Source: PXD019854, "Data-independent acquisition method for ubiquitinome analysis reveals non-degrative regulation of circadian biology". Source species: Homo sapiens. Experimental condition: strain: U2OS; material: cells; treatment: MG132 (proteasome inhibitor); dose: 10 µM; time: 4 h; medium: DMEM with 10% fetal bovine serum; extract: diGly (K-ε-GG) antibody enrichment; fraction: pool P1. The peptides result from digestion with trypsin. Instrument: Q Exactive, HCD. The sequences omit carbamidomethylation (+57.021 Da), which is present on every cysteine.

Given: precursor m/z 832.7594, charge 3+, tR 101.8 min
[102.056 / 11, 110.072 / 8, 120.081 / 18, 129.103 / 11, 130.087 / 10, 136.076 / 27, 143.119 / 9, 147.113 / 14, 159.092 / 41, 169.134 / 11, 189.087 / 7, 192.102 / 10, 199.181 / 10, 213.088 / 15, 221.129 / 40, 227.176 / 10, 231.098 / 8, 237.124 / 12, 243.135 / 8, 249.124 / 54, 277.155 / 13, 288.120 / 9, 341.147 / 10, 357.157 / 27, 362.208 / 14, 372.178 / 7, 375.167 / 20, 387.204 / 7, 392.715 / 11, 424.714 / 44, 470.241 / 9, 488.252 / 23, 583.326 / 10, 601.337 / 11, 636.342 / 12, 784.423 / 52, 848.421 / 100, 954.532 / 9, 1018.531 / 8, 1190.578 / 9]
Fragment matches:
mz,ion
147.113,y1 +K
636.342,y5
848.421,y7 +PD
424.714,y7^2+
1018.531,y9 +GI
189.087,b2 +TS
375.167,b3 +W
488.252,b4 +L
601.337,b5 +I
129.103,y1-H2O
130.087,y1-NH3
784.423,y7-CH4SO
392.715,y7-CH4SO^2+
954.532,y9-CH4SO
357.157,b3-H2O
470.241,b4-H2O
583.326,b5-H2O
199.181,internal LI-CO
213.088,internal PD
227.176,internal LI
231.098,internal ET
243.135,internal LE
277.155,internal LY
288.120,internal TEG
341.147,internal PDQ
372.178,internal LEE
387.204,internal SWL
102.056,immonium E
136.076,immonium Y
159.092,immonium W
Peptide candidates:
  TSWLILYLEETEGIPDQM(ox)TLK: very likely
Modified residues: oxidation on M18; Monoisotopic mass: 2495.2505 Da; Intensity explained: 75%; Backbone bonds with an ion: 8 of 20; Source protein: Kinase D-interacting substrate of 220 kDa (KIDINS220, Q9ULH0); Location: 979-999; Protein's organism: Homo sapiens; Order not fixed by the main ion series: T1-S2, L6-E12, G13-I14, P15-D16, Q17-L20